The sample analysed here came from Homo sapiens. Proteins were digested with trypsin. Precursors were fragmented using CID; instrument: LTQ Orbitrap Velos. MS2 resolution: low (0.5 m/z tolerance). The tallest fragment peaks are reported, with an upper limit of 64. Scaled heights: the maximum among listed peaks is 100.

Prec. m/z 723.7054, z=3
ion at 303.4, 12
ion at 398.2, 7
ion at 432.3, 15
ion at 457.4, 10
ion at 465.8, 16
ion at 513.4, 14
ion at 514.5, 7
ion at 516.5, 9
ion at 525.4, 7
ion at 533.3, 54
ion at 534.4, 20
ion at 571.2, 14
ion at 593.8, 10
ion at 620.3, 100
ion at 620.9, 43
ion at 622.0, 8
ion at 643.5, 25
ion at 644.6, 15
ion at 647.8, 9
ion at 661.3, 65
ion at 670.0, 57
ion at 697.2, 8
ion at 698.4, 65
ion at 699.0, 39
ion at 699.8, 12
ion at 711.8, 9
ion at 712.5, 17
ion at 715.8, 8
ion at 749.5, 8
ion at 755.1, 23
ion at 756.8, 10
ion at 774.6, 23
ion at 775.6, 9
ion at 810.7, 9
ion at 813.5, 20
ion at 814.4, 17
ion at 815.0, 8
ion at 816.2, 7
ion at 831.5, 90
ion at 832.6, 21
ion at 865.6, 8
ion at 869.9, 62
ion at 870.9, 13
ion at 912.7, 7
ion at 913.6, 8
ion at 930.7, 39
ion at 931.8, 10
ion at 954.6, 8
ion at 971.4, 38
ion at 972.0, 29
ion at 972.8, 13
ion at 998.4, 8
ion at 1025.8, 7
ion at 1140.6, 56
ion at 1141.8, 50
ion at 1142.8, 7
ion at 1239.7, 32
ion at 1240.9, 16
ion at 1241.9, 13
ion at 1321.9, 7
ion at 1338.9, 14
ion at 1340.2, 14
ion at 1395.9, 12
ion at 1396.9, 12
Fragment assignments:
303.4,y2 +QR
432.3,y3 +E
533.3,y4 +T
661.3,y5 +Q
831.5,y7 +GL
930.7,y8 +V
465.8,y8^2
954.6,b9
513.4,b10^2 +A
1140.6,b11 +D
571.2,b11^2
1239.7,b12 +V
620.3,b12^2
1338.9,b13 +V
670.0,b13^2
698.4,b14^2 +G
755.1,b15^2 +L
869.9,b17^2 +QT
998.4,b19^2 +EQ
913.6,y8-NH3
813.5,y7-H2O or a8
534.4,y4 13C
832.6,y7 13C
1141.8,b11 13C
Potential peptides: {"LPPPSSDFLADVVGLQTEQR": "secure"}
Precursor error: -7.8 ppm
Cleavages seen: 11 of 19
From protein: RNA exonuclease 5 (REXO5, Q96IC2)
Residues: 130-149
Neutral mass: 2168.094 Da
Order not fixed by the main ion series: L1-L9